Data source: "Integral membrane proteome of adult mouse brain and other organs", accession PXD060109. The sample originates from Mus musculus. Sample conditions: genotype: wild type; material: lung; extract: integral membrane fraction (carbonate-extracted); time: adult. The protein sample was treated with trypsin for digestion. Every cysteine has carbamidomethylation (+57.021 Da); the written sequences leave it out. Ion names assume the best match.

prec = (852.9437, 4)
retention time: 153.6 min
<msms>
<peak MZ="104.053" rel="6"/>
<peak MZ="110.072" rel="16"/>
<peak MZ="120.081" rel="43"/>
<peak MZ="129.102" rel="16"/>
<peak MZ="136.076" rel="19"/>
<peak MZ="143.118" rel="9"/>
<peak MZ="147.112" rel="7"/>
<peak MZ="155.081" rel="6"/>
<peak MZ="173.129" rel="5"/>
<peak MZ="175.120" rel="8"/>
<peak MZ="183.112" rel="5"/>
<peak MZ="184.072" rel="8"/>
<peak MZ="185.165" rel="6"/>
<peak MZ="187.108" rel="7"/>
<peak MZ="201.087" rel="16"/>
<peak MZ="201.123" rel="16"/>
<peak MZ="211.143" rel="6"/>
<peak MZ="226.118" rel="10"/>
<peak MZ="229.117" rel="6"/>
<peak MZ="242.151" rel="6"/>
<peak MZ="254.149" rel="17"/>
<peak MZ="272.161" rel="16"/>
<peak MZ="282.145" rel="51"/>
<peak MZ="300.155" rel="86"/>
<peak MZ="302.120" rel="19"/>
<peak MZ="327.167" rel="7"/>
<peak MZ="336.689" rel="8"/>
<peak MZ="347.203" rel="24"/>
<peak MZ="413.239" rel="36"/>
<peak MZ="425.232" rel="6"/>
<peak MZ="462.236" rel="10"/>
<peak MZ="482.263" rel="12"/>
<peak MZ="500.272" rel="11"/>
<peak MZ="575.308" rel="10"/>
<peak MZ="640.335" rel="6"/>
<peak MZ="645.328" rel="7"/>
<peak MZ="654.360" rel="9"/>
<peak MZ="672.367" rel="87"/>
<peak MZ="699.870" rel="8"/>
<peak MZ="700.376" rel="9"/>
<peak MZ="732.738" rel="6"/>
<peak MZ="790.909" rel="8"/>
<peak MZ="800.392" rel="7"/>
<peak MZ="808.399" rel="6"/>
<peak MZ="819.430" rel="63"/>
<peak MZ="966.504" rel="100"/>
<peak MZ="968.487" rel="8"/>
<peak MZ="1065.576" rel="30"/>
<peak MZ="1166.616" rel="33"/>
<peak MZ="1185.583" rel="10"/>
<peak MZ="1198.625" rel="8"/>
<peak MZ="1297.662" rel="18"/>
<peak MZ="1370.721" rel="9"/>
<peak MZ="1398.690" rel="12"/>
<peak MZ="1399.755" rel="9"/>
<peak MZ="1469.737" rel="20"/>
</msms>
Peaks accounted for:
  104.053 immonium M
  110.072 immonium H
  120.081 immonium F
  136.076 immonium Y
  173.129 internal LS-CO
  175.120 y1+
  183.112 internal LS-H2O
  187.108 internal SV
  201.087 b2+
  201.123 internal LS
  211.143 internal PL
  229.117 internal LD
  242.151 internal AVA
  272.161 a3+
  282.145 b3-H2O+
  300.155 b3+
  336.689 y6++
  347.203 y3+
  413.239 b4+
  462.236 y4+
  482.263 b5-H2O+
  500.272 b5+
  575.308 y5+
  640.335 y11-H2O++
  645.328 b6-H2O+
  654.360 y6-H2O+
  672.367 y6+
  699.870 b13++
  700.376 b13++ M+1
  819.430 y7+
  966.504 y8+
  1065.576 y9+
  1166.616 y10+
  1297.662 y11+
  1469.737 b14+
Hits:
#1 (+42.01)-ASVLSYESLVHAVAGAVGSVTAMTVFFPLDTAR [99%]
Mods: acetylation on the N-terminus
Calculated monoisotopic mass: 3407.7435 Da
Mass error: +0.6 ppm
Share of listed intensity explained: 81%
Bonds covered: 16 of 32
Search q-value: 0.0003